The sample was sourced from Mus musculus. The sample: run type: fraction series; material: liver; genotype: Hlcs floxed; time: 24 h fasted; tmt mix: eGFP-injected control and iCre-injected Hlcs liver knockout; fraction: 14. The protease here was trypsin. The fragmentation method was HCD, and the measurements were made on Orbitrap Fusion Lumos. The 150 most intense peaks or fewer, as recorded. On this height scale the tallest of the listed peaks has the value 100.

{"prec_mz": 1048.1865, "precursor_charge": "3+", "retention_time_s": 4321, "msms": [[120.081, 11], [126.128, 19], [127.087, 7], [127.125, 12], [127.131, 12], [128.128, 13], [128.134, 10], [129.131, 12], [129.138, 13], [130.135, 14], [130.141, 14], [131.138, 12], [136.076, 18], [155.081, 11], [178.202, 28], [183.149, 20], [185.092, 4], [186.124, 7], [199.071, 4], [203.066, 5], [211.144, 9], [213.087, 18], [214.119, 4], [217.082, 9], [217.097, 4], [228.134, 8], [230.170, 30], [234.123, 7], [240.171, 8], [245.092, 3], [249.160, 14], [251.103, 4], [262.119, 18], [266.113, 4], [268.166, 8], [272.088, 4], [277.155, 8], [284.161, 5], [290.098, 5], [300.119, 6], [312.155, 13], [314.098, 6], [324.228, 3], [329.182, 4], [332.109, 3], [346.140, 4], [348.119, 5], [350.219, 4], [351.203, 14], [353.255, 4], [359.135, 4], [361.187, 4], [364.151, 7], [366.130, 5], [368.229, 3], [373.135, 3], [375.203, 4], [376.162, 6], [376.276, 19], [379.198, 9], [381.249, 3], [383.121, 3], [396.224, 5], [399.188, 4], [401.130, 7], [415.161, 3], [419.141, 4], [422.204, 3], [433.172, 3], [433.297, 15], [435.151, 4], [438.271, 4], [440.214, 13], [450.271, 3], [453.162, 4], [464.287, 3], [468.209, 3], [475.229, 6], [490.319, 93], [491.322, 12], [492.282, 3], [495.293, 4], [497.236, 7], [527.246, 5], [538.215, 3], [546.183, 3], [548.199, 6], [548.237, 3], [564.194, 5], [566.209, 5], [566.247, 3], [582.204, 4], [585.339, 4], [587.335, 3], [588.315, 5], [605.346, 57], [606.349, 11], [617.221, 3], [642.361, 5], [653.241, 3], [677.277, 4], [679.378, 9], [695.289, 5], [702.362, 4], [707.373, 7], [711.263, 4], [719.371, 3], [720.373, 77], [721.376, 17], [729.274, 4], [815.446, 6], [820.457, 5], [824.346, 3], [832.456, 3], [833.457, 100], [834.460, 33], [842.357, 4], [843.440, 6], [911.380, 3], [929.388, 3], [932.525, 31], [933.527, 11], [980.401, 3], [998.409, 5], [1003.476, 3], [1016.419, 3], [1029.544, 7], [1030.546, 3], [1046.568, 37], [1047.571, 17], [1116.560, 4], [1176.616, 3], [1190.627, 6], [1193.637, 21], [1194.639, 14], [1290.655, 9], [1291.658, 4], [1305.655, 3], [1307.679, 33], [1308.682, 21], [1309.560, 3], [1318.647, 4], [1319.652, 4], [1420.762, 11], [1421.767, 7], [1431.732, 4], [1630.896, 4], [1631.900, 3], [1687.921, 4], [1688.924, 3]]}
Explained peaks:
| m/z | ion |
|---|---|
| 376.276 | y1 |
| 433.297 | y2 |
| 490.319 | y3 |
| 605.346 | y4 |
| 720.373 | y5 |
| 833.457 | y6 |
| 932.525 | y7 |
| 1046.568 | y8 |
| 1193.637 | y9 |
| 1307.679 | y10 |
| 1420.762 | y11 |
| 1630.896 | y13 |
| 1687.921 | y14 |
| 277.155 | b2 |
| 566.247 | b5 |
| 695.289 | b6 |
| 842.357 | b7 |
| 929.388 | b8 |
| 1016.419 | b9 |
| 587.335 | y4-18 |
| 588.315 | y4-17 |
| 702.362 | y5-18 |
| 815.446 | y6-18 |
| 1029.544 | y8-17 |
| 1176.616 | y9-17 |
| 1290.655 | y10-17 |
| 548.237 | b5-18 |
| 677.277 | b6-18 |
| 824.346 | b7-18 |
| 911.380 | b8-18 |
| 998.409 | b9-18 |
| 1309.560 | b12-18 |
| 249.160 | a2 |
| 127.087 | int GP-28 |
| 155.081 | int GP |
| 183.149 | int PI-28 |
| 185.092 | int SP |
| 186.124 | int NV-28 |
| 199.071 | int SE-18 |
| 203.066 | int SD |
| 211.144 | int PI |
| 213.087 | int PD |
| 214.119 | int NV |
| 217.082 | int SE |
| 228.134 | int VQ |
| 234.123 | int NF-28 |
| 251.103 | int YS |
| 262.119 | int NF |
| 268.166 | int GPI |
| 272.088 | int SDS-18 |
| 290.098 | int SDS |
| 300.119 | int SPD |
| 312.155 | int PDV |
| 314.098 | int DSE-18 |
| 324.228 | int PII |
| 332.109 | int DSE |
| 346.140 | int SEF-18 |
| 348.119 | int YSD-18 |
| 361.187 | int FNV |
| 364.151 | int SEF |
| 366.130 | int YSD |
| 375.203 | int INF |
| 376.162 | int NFN |
| 381.249 | int GPII |
| 396.224 | int QGPI |
| 399.188 | int SPDV |
| 419.141 | int SDSE |
| 438.271 | int PIIN |
| 440.214 | int PDVQ |
| 453.162 | int YSDS |
| 475.229 | int NFNV |
| 497.236 | int PDVQG |
| 585.339 | int PIINF |
| 120.081 | immonium F |
| 136.076 | immonium Y |
| 230.170 | cleaved tag |
| 126.128 | reporter ion |
| 127.125 | reporter ion |
| 127.131 | reporter ion |
| 128.128 | reporter ion |
| 128.134 | reporter ion |
| 129.131 | reporter ion |
| 129.138 | reporter ion |
| 130.135 | reporter ion |
| 130.141 | reporter ion |
| 131.138 | reporter ion |
| 491.322 | y3 iso1 |
| 606.349 | y4 iso1 |
| 721.376 | y5 iso1 |
| 834.460 | y6 iso1 |
| 933.527 | y7 iso1 |
| 1030.546 | y8-17 iso1 |
| 1047.571 | y8 iso1 |
| 1194.639 | y9 iso1 |
| 1291.658 | y10-17 iso1 |
| 1308.682 | y10 iso1 |
| 1421.767 | y11 iso1 |
| 1631.900 | y13 iso1 |
| 1688.924 | y14 iso1 |
Putative peptide: IYSDSEFSSPDVQGPIINFNVLDDGGK(+229.16)
P(correct): 99%
Modifications: a TMT 6/10/11-plex tag on K27
Error: +1.0 ppm
Explained intensity: 83%
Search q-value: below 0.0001
Taxon: Mus musculus
Measured neutral mass: 3141.538 Da
Order taken from the database: I1-Y2, S3-S5, P10-Q13, P15-I16